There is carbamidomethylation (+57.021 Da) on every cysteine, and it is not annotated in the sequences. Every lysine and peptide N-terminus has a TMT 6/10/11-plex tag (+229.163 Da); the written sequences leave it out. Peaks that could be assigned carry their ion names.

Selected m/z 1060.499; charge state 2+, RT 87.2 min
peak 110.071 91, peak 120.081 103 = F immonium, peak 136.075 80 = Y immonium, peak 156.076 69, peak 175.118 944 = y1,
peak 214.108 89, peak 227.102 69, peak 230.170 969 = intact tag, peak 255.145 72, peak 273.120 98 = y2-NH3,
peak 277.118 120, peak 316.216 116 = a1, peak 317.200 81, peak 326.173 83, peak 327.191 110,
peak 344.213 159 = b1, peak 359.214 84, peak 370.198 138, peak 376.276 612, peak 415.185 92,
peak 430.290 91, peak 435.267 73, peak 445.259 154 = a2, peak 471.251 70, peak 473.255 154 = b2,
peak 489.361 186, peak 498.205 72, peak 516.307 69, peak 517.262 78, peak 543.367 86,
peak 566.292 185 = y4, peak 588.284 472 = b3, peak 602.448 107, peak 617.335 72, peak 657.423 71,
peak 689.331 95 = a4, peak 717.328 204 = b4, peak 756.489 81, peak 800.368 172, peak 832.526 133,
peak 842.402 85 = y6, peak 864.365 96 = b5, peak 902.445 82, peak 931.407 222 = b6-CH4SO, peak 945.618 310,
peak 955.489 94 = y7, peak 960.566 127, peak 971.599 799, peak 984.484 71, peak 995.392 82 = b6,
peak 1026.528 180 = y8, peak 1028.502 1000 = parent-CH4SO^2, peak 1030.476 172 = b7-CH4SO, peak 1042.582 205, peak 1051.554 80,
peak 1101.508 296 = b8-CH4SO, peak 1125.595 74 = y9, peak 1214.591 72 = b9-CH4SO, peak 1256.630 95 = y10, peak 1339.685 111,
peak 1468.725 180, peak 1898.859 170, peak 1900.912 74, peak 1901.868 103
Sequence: NEDEM[+15.9949]MVAIFEYIDR
Assignment confidence: very high
Other candidates: none close
Modifications: oxidation on M5; Chemical formula: C89[13C]4H143N20[15N]O31S2; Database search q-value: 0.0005; Measured neutral mass: 2118.983 Da; Order not fixed by the main ion series: F10-E11, Y12-D14

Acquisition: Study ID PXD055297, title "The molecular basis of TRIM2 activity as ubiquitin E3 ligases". The study covers Homo sapiens and Mus musculus. Cleaved with trypsin. Fragmentation technique: HCD.